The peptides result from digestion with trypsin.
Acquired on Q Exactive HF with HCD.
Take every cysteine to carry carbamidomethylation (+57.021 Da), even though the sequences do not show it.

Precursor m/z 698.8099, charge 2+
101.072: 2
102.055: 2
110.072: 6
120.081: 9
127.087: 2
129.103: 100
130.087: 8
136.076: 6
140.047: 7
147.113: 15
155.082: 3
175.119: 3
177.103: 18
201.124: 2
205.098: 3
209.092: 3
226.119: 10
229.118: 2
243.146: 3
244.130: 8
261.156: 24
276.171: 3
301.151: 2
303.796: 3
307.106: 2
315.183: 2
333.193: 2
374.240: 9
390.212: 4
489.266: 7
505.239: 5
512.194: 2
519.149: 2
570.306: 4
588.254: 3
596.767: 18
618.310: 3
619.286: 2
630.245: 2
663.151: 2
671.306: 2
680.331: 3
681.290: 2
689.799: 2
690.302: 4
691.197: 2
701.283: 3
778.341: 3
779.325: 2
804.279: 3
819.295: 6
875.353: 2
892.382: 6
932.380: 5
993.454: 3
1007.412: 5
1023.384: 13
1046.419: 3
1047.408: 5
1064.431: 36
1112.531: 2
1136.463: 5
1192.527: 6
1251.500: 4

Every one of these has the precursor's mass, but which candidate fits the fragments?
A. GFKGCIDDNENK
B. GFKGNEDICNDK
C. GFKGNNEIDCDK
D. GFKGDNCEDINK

D (GFKGDNCEDINK).

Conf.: high, 90%
Peaks accounted for: 102.06 [Imm-E]; 120.08 [Imm-F]; 129.10 [y1-H2O]; 130.09 [y1-NH3]; 147.11 [y1]; 177.10 [a2]; 201.12 [int. DI-CO]; 205.10 [b2]; 229.12 [int. DI]; 243.15 [y2-H2O]; 244.13 [y2-NH3]; 261.16 [y2]; 276.17 [int. FK]; 301.15 [int. KGD]; 315.18 [b3-H2O]; 333.19 [b3]; 374.24 [y3]; 390.21 [b4]; 489.27 [y4]; 505.24 [b5]; 512.19 [b9^2+]; 519.15 [int. DNCE]; 588.25 [y10-NH3^2+]; 596.77 [y10^2+]; 618.31 [y5]; 619.29 [b6]; 690.30 [prec-NH3^2+]; 778.34 [y6]; 875.35 [y7-NH3]; 892.38 [y7]; 1007.41 [y8]; 1023.38 [b9]; 1046.42 [y9-H2O]; 1047.41 [y9-NH3]; 1064.43 [y9]; 1136.46 [b10]; 1192.53 [y10]